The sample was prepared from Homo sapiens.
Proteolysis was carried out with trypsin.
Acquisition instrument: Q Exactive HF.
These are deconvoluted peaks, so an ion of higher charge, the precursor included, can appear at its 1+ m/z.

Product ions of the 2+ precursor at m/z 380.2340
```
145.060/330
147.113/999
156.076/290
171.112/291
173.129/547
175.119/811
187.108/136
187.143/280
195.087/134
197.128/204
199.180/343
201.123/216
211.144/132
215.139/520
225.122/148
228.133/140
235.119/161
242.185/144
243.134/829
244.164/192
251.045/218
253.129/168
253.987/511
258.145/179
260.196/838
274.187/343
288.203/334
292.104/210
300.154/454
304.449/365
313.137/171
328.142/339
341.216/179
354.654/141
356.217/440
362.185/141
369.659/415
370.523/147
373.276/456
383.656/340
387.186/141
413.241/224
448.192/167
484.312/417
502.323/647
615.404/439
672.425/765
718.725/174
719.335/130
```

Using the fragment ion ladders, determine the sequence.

The precursor at m/z 380.2340, charge 2+, has a neutral mass of 758.453 Da.

Series: y; read from: C-terminus; start: water plus a proton (19.018):
y1 147.113: +128.095 = K
y2 260.196: +113.083 = L/I
y3 373.276: +113.080 = L/I
y4 502.323: +129.047 = E
y5 615.404: +113.081 = L/I
y6 672.425: +57.021 = G
Remainder from the last y ion to MH+: 87.04 = S

The b-ion series, read from the N-terminus, with a start of 1.007 (one proton):
b2 145.060: +144.053 = a gap (could be G + S, in either order)
b3 258.145: +113.085 = L/I
b4 387.186: +129.041 = E
From the final b ion to the full peptide (MH+, water subtracted): 354.26 = a gap (residues unknown)

Matched to SGLELLK, 758.454 Da calc. Telling L from I takes more than these masses.

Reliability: strong
Runners-up: GSIEILK (very weak)
Peak identities (top candidate): 145.060 is b2; 147.113 is y1; 242.185 is y2-H2O; 258.145 is b3; 260.196 is y2; 300.154 is GLE internal; 356.217 is LEL internal; 373.276 is y3; 387.186 is b4; 413.241 is GLEL internal; 484.312 is y4-H2O; 502.323 is y4; 615.404 is y5; 672.425 is y6